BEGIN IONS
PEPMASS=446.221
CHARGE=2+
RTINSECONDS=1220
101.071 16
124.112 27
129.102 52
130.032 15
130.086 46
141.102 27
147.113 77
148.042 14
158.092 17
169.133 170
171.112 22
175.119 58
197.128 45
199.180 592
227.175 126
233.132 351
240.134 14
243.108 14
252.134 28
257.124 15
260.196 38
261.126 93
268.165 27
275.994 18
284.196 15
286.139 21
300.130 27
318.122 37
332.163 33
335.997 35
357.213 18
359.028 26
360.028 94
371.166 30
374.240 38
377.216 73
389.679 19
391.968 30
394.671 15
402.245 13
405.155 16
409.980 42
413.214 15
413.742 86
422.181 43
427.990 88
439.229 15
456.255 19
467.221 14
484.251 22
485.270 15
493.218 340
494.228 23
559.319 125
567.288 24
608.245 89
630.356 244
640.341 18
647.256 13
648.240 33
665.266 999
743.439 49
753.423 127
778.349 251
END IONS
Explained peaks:
175.119: y_1
422.181: y_3
493.218: y_4
608.245: y_5
665.266: y_6
778.349: y_7
389.679: y_7++
227.175: b_2
284.196: b_3
158.092: y_1-NH3
318.122: y_2-NH3
405.155: y_3-NH3
647.256: y_6-H2O
648.240: y_6-NH3
199.180: a_2
171.112: internal-LG
286.139: internal-LGD
Likeliest peptide: LLGDASC(cam)R
Match confidence: almost certain
Molecular formula: C35H62N12O13S | Calculated monoisotopic mass: 890.4280 Da | Matched intensity: 52% | Bond coverage: 6 of 7 | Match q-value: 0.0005 | Precursor neutral mass: 890.427 Da

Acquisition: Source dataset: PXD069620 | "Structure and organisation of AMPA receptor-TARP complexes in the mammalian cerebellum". Organism of origin: Sus scrofa domesticus. Experimental condition: material: cerebellar synaptosome AMPA receptor complexes; treatment: GluA4 nanobody (Nb74) pull-down. The peptides come from proteins digested with trypsin. Run on Q Exactive Plus, fragmented with HCD.